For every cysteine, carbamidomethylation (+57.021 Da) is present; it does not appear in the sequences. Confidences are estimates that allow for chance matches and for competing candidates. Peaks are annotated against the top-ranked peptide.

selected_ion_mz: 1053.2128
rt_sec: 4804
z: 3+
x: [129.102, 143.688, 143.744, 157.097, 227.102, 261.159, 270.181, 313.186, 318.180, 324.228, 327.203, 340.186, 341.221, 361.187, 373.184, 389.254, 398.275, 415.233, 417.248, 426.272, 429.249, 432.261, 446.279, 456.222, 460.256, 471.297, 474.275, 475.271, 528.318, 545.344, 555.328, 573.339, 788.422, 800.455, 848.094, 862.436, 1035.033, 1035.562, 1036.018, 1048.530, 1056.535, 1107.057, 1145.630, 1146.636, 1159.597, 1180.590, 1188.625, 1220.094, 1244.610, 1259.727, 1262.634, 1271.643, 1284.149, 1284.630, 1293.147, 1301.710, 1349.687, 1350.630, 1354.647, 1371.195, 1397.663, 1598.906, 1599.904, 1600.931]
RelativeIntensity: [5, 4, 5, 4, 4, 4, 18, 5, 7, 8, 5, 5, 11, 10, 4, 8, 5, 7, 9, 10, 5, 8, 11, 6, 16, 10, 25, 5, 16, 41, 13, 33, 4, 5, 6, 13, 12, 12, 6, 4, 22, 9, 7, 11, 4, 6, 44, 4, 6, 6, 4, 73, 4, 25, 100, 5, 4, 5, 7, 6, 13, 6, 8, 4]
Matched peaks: 788.422: y7, 1188.625: y11, 1301.710: y12, 1056.535: y19^2, 1107.057: y20^2, 1180.590: y21^2, 1244.610: y23^2, 1293.147: y24^2, 1371.195: y26^2, 157.097: b2, 270.181: b3, 417.248: b4, 474.275: b5, 573.339: b6, 1349.687: b26^2, 1284.149: y24-H2O^2, 1284.630: y24-NH3^2, 555.328: b6-H2O, 129.102: a2, 389.254: a4, 446.279: a5, 545.344: a6, 261.159: internal LF, 318.180: internal LFG, 415.233: internal LPGF
Call: GVLFGVPGAFTPGCSK(carb)THLPGFVEQAEALK
Probability: 30%
Close rivals: something unlisted, probability 70%
Neutral mass: 3156.617 Da

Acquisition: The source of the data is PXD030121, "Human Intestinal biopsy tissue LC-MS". Sample from Homo sapiens. Recorded for this sample: material: colon biopsy tissue; clinical group: severe ulcerative colitis; treatment: none (no infliximab history). Digest: trypsin. Fragment spectra were generated by HCD and measured on Orbitrap Exploris 480.